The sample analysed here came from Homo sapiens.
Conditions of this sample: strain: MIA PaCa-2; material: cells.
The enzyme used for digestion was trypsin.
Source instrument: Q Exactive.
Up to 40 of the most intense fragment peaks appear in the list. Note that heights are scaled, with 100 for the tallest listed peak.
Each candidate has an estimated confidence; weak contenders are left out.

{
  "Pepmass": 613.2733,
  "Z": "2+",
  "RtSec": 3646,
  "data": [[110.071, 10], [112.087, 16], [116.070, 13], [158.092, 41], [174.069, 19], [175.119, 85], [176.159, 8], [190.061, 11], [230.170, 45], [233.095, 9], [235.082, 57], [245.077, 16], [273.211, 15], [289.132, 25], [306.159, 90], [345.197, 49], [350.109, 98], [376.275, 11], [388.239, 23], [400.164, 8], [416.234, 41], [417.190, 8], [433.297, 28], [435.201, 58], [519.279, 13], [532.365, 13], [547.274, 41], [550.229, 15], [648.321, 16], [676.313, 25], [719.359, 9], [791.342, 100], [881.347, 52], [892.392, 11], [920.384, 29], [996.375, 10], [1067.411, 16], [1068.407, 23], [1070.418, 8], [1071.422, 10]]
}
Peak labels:
175.12  y1
306.16  y2
435.20  y3
550.23  y4
881.35  y7
345.20  b1
416.23  b2
547.27  b3
676.31  b4
791.34  b5
920.38  b6
158.09  y1-NH3
289.13  y2-NH3
417.19  y3-H2O
388.24  a2
519.28  a3
648.32  a4
892.39  a6
245.08  internal EN[+0.9840]
112.09  R-NH3 immonium
230.17  cleaved tag
Matches:
- [+229.1629]-DAMEN[+0.9840]EMR	0.99
Mods: a TMT 6/10/11-plex tag on the N-terminus and deamidation on N5
Formula: C45[13C]4H81N12[15N]O19S2
Monoisotopic mass: 1224.5318 Da
Mass error: +0.2 ppm
Explained intensity: 68%
Cleavages seen: 7 of 7
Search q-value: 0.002
Taxon: Homo sapiens
Precursor neutral mass: 1224.532 Da
Residues the ladder does not order: none